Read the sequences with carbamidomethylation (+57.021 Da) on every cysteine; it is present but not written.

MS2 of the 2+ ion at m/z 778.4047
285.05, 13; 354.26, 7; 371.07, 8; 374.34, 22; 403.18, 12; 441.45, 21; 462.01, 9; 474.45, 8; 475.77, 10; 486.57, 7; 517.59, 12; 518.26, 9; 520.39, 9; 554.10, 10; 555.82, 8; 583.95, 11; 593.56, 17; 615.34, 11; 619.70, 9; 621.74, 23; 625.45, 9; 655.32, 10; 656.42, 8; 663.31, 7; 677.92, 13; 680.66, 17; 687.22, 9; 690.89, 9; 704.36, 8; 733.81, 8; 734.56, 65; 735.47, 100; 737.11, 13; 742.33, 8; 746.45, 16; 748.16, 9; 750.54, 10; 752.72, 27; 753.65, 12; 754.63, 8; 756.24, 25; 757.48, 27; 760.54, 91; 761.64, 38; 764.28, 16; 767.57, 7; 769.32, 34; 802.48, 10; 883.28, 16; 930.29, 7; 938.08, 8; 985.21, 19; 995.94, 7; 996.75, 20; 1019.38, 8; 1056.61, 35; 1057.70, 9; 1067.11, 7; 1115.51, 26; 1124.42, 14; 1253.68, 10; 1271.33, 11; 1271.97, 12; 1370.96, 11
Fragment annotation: 354.26 -> y3, 554.10 -> y5, 625.45 -> y6, 883.28 -> y8, 1124.42 -> y10, 285.05 -> b3, 802.48 -> b7, 1115.51 -> b10, 655.32 -> b6-H2O, 769.32 -> prec-H2O^2
Candidate: NAVFQLEEALSSNK[Label:13C(6)]
Confidence: 99%
Calculated monoisotopic mass: 1554.7985 Da
Mass error: -2.4 ppm
Matched intensity: 14%
Bonds covered: 8 of 13
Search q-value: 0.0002
Protein match: Ubiquitin-like modifier-activating enzyme 6 (Uba6, Q8C7R4)
Stretches of unproven order: N1-V3, Q5-L6, S12-K14

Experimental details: This sample is of Mus musculus origin. The sample: strain: TtT/GF; material: cultured cells; silac mix: vehicle (light) and TGFβ (heavy); fraction: fraction 4. The digesting enzyme was trypsin. Mass spectrometer used: LTQ Orbitrap. Fragment tolerance: 0.5 m/z.